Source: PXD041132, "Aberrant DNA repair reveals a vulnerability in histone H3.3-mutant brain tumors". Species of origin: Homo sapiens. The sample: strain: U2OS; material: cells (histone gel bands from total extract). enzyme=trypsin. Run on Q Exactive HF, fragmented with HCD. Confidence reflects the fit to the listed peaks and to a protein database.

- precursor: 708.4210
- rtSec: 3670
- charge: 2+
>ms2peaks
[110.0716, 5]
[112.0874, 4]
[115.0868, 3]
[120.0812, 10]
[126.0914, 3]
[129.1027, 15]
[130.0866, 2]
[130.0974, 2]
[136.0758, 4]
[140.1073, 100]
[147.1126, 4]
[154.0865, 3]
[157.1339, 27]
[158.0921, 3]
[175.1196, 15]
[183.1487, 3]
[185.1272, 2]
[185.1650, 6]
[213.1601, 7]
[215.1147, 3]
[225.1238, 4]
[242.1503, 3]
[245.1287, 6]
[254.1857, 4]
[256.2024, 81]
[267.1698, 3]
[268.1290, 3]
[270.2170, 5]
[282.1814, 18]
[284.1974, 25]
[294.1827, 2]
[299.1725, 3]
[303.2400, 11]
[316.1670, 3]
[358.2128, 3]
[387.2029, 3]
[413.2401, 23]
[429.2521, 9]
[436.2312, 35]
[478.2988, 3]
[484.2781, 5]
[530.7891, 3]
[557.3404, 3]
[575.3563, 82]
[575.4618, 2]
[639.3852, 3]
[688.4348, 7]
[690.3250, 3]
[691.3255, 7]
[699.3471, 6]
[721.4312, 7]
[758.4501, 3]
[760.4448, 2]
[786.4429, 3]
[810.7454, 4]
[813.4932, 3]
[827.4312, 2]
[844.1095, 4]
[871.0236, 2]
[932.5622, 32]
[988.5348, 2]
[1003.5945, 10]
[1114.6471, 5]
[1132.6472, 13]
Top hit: K(prop)VEAPFIPK(prop)FK
P(correct): 90%
Other candidates: nothing close
Modifications: propionylation on K1 and propionylation on K9
Precursor error: +3.5 ppm
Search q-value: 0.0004
From protein: cAMP-dependent protein kinase catalytic subunit alpha (PRKACA, P17612)
Precursor neutral mass: 1414.827 Da
Residues the ladder does not order: K1-V2, P5-F6
Explained peaks:
147.1126	y1
294.1827	y2
478.2988	y3
575.3563	y4
688.4348	y5
932.5622	y7
1003.5945	y8
1132.6472	y9
284.1974	b2
413.2401	b3
484.2781	b4
129.1027	y1-H2O
130.0866	y1-NH3
1114.6471	y9-H2O
267.1698	b2-NH3
157.1339	a1
256.2024	a2
245.1287	int. PF
254.1857	int. PK(prop)-CO
282.1814	int. PK(prop)
316.1670	int. APF
358.2128	int. PFI
429.2521	int. PK(prop)F
639.3852	int. PFIPK(prop)
120.0812	immonium F